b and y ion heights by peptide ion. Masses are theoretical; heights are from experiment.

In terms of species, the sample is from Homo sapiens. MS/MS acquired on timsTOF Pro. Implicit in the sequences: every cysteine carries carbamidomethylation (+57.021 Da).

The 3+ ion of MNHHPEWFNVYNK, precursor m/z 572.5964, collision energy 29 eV
(383.150 54) "b3";
(424.219 47) "y3";
(466.695 100) "b7++";
(520.208 44) "b4";
(523.287 43) "y4";
(540.229 60) "b8++";
(597.251 79) "b9++";
(617.261 45) "b5";
(637.330 62) "y5";
(746.304 45) "b6";
(784.399 55) "y6";
(792.871 53) "y12++";
(932.383 41) "b7";
(970.478 75) "y7";
(1079.452 27) "b8";
(1099.521 23) "y8";
(1193.495 43) "b9"

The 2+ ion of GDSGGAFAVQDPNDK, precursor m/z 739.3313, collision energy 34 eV
(262.140 59) "y2";
(317.109 42) "b4";
(374.131 47) "b5";
(473.235 40) "y4";
(588.262 20) "y5";
(592.236 33) "b7";
(663.273 71) "b8";
(716.321 100) "y6";
(762.342 43) "b9";
(815.389 44) "y7";
(886.427 63) "y8";
(890.400 32) "b10";
(1005.427 22) "b11";
(1033.495 43) "y9";
(1104.532 31) "y10"

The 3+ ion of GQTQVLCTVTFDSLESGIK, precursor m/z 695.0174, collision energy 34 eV
(404.250 41) "y4";
(514.262 9) "b5";
(533.293 59) "y5";
(548.780 79) "y10++";
(627.346 50) "b6";
(646.377 39) "y6";
(733.409 100) "y7";
(785.395 71) "y14++";
(787.377 68) "b7";
(848.436 59) "y8";
(888.424 62) "b8";
(995.504 42) "y9";
(1096.552 57) "y10";
(1195.620 57) "y11"

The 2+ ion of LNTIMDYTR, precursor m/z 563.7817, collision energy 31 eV
(228.134 26) "b2";
(439.230 24) "y3";
(554.257 91) "y4";
(685.297 100) "y5";
(798.381 66) "y6";
(899.429 87) "y7";
(1013.472 27) "y8"

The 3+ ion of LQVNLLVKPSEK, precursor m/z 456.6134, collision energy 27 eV
(242.150 44) "b2";
(341.218 100) "b3";
(344.205 89) "y6++";
(363.187 37) "y3";
(455.261 41) "b4";
(457.289 65) "y8++";
(460.240 51) "y4";
(514.311 57) "y9++";
(563.845 72) "y10++";
(568.345 49) "b5";
(588.335 98) "y5";
(687.404 73) "y6";
(800.488 22) "y7";
(913.572 54) "y8";
(1027.615 41) "y9";
(1126.683 77) "y10"

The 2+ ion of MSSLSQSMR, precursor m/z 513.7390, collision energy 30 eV
(521.250 52) "y4";
(608.282 100) "y5";
(721.366 56) "y6";
(808.398 49) "y7";
(895.430 47) "y8"

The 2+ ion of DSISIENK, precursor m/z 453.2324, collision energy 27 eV
(261.156 79) "y2";
(390.198 48) "y3";
(403.182 86) "b4";
(503.282 72) "y4";
(590.314 100) "y5";
(703.398 77) "y6"

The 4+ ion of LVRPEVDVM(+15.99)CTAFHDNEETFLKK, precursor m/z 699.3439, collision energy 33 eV
(275.208 30) "y2";
(347.716 16) "b6++";
(369.261 28) "b3";
(383.229 15) "y6++";
(388.292 9) "y3";
(405.229 15) "b7++";
(454.764 15) "b8++";
(504.772 14) "y8++";
(528.281 15) "b9++";
(535.360 8) "y4";
(595.356 27) "b5";
(608.297 16) "b10++";
(630.815 18) "y10++";
(636.408 17) "y5";
(694.425 23) "b6";
(739.867 36) "y12++";
(765.451 20) "y6";
(790.391 38) "y13++";
(809.452 100) "b7";
(870.406 43) "y14++";
(894.493 13) "y7";
(908.520 23) "b8";
(943.924 14) "y15++";
(993.458 12) "y16++";
(1008.536 11) "y8";
(1015.459 9) "b17++";
(1050.972 18) "y17++";
(1055.555 13) "b9";
(1079.980 1) "b18++";
(1123.563 11) "y9";
(1165.027 9) "y19++";
(1215.586 16) "b10";
(1260.580 10) "b21++";
(1260.622 16) "y10";
(1387.671 8) "b12";
(1478.727 11) "y12"

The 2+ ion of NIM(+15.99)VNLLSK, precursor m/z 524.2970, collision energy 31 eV
(234.145 18) "y2";
(375.170 13) "b3";
(474.238 11) "b4";
(673.424 12) "y6";
(814.449 14) "b7";
(820.460 100) "y7"

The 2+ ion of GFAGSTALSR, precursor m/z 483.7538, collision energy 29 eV
(276.134 17) "b3";
(375.235 6) "y3";
(446.272 37) "y4";
(547.320 33) "y5";
(634.352 48) "y6";
(691.373 100) "y7";
(762.410 79) "y8"

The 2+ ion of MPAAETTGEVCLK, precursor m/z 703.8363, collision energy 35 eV
(300.138 40) "b3";
(371.175 100) "b4";
(420.228 40) "y3";
(500.217 43) "b5";
(519.296 17) "y4";
(601.265 56) "b6";
(648.339 11) "y5";
(705.360 6) "y6";
(806.408 46) "y7";
(888.377 38) "b9";
(907.455 30) "y8";
(987.445 35) "b10";
(1036.498 43) "y9";
(1107.535 6) "y10";
(1178.572 43) "y11";
(1275.625 31) "y12"

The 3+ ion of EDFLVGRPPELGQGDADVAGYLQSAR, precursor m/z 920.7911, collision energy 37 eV
(392.145 26) "b3";
(505.229 100) "b4";
(604.298 26) "b5";
(633.310 54) "y12++";
(661.319 23) "b6";
(737.394 40) "y6";
(794.416 26) "y7";
(817.420 36) "b7";
(865.453 52) "y8";
(898.926 40) "b17++";
(948.460 49) "b18++";
(972.477 43) "y19++";
(983.979 35) "b19++";
(1079.038 32) "y21++";
(1079.548 46) "y10";
(1128.572 53) "y22++";
(1185.114 32) "y23++";
(1293.627 24) "b25++"

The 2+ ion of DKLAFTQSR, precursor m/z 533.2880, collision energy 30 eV
(244.129 96) "b2";
(357.213 63) "b3";
(390.210 69) "y3";
(491.257 61) "y4";
(638.326 93) "y5";
(709.363 99) "y6";
(804.425 100) "b7";
(822.447 94) "y7"

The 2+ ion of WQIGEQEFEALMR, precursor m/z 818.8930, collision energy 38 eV
(315.145 83) "b2";
(428.229 80) "b3";
(490.281 100) "y4";
(614.293 55) "b5";
(766.392 67) "y6";
(895.434 82) "y7";
(1023.493 49) "y8";
(1209.557 27) "y10";
(1322.641 25) "y11"